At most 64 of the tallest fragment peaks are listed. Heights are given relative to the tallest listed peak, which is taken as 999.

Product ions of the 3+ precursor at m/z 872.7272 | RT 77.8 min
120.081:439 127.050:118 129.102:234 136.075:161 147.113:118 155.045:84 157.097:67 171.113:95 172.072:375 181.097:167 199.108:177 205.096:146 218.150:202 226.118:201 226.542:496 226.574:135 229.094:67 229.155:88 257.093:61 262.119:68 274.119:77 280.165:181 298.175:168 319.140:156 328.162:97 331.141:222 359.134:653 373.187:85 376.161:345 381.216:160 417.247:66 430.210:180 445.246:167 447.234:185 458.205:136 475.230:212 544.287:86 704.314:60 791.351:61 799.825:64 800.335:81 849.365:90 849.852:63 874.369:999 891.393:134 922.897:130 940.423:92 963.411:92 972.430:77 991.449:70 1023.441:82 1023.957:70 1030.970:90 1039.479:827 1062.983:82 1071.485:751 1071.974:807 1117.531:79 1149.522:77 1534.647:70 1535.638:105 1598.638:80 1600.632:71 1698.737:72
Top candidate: GNFGVPTVFVSM(ox)MRDNGSC(cam)YYAK
Probability: 50%
Other possibilities: GNFGVPTVFVSMM(ox)RDNGSC(cam)YYAK - 45%
Taxon: Fervidobacterium pennivorans; Precursor neutral mass: 2615.160 Da
Annotated peaks (top candidate): 147.113 = y1, 218.150 = y2, 381.216 = y3, 544.287 = y4, 704.314 = y5, 791.351 = y6, 1598.638 = y13, 799.825 = y13²⁺, 849.365 = y14²⁺, 922.897 = y15²⁺, 972.430 = y16²⁺, 1071.485 = y18²⁺, 1149.522 = y20²⁺, 172.072 = b2, 319.140 = b3, 376.161 = b4, 475.230 = b5, 129.102 = y1-H2O, 1534.647 = y13-CH4SO, 940.423 = y16-CH4SO²⁺, 963.411 = y16-H2O²⁺, 1039.479 = y18-CH4SO²⁺, 1062.983 = y18-NH3²⁺, 1117.531 = y20-CH4SO²⁺, 155.045 = b2-NH3, 359.134 = b4-NH3, 458.205 = b5-NH3, 447.234 = a5, 280.165 = int(VPT-H2O), 298.175 = int(VPT), 445.246 = int(PTVF), 120.081 = imm(F), 136.075 = imm(Y), 1535.638 = y13-CH4SO iso1

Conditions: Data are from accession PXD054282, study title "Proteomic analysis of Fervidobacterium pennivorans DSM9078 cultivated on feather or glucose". The sample comes from Fervidobacterium pennivorans DSM 9078. Conditions of this sample: strain: DSM 9078; genome: CP003260. The proteins underwent trypsin digestion. The instrument in this experiment was Orbitrap Exploris 480.